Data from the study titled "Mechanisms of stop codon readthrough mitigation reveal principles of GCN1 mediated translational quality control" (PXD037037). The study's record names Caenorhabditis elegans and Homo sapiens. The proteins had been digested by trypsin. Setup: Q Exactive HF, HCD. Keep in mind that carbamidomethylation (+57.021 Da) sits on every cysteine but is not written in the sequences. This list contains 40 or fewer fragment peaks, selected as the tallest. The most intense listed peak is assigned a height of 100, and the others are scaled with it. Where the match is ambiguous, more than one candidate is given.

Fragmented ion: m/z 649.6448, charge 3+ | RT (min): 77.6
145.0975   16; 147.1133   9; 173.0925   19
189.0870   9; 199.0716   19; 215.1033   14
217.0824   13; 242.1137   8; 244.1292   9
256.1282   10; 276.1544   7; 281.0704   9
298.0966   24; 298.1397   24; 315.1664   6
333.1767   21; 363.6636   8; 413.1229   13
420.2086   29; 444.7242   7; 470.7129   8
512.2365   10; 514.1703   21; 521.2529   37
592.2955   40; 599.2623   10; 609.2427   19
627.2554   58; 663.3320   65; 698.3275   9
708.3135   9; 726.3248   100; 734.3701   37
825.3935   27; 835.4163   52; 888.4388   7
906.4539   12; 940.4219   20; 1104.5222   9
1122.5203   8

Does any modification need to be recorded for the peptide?
No, none to report.

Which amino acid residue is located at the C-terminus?
K, lysine.

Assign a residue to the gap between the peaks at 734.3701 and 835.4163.
Spacing 101.0462 -> threonine (T), residue mass 101.0477.

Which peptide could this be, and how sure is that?
CHDTLVVDTATAAATSGEK
Confidence in the match: very high, 99%

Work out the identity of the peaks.
ion	m/z
TA-CO internal	145.0975
y1+	147.1133
TA internal	173.0925
TS internal	189.0870
DT-H2O internal	199.0716
VD internal	215.1033
DT internal	217.0824
ATA internal	244.1292
y2+	276.1544
b2+	298.0966
y3-H2O+	315.1664
y3+	333.1767
b6++	363.6636
b3+	413.1229
y4+	420.2086
y10-H2O++	444.7242
b8++	470.7129
b9-H2O++	512.2365
b4+	514.1703
y5+	521.2529
y6+	592.2955
a5+	599.2623
b5-H2O+	609.2427
b5+	627.2554
y7+	663.3320
a6+	698.3275
b6-H2O+	708.3135
b6+	726.3248
y8+	734.3701
b7+	825.3935
y9+	835.4163
y10-H2O+	888.4388
y10+	906.4539
b8+	940.4219
y12-H2O+	1104.5222
y12+	1122.5203

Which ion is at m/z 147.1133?
The peak at m/z 147.1133 is y1+: the last residue (K), charge 1+.

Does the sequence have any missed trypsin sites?
No missed sites.